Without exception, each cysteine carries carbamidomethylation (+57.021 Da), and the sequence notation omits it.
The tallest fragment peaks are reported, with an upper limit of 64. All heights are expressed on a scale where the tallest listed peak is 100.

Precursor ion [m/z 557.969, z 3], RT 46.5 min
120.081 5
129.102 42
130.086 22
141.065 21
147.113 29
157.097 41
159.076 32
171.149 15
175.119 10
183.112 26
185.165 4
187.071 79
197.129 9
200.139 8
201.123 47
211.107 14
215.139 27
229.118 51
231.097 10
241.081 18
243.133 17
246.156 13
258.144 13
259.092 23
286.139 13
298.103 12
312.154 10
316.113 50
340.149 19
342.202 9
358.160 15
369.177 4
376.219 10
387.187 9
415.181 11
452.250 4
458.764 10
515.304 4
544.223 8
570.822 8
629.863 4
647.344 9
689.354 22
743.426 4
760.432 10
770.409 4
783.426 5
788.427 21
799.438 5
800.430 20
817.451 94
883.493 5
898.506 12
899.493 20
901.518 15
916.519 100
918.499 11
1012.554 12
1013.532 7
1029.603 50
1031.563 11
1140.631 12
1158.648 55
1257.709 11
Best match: VGEEVEIVGLRDTQK, 50% or VGEEVEIVGIRDTQK, 50%
I/L variants: identical fragment masses.
Neutral mass: 1670.885 Da
Fragment matches for the first candidate: 129.102 a2 | 130.086 y1-NH3 | 147.113 y1 | 157.097 b2 | 159.076 internal GE-CO | 187.071 internal GE | 201.123 internal EV-CO | 211.107 internal EV-H2O | 215.139 internal EI-CO | 229.118 internal EV | 231.097 internal EE-CO | 241.081 internal EE-H2O | 243.133 internal EI | 258.144 a3 | 259.092 internal EE | 286.139 b3 | 298.103 internal GEE-H2O | 316.113 internal GEE | 340.149 internal EEV-H2O | 342.202 internal VEI | 358.160 internal EEV | 376.219 y3 | 387.187 a4 | 415.181 b4 | 458.764 y8(2+) | 515.304 y9(2+) | 570.822 y10-H2O(2+) | 647.344 y5 | 760.432 y6 | 799.438 y7-H2O | 800.430 y7-NH3 | 817.451 y7 | 898.506 y8-H2O | 899.493 y8-NH3 | 916.519 y8 | 1029.603 y9 | 1140.631 y10-H2O | 1158.648 y10 | 1257.709 y11

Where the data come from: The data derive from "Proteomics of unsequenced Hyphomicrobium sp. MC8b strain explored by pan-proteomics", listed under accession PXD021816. Origin (species): Hyphomicrobium sp. MC8b. Experimental condition: strain: MC8b; material: cells; medium: mineral minimal medium; time: exponential phase; genome: PRJEB40967. Proteolysis: trypsin. Mass spectrometer used: Q Exactive HF.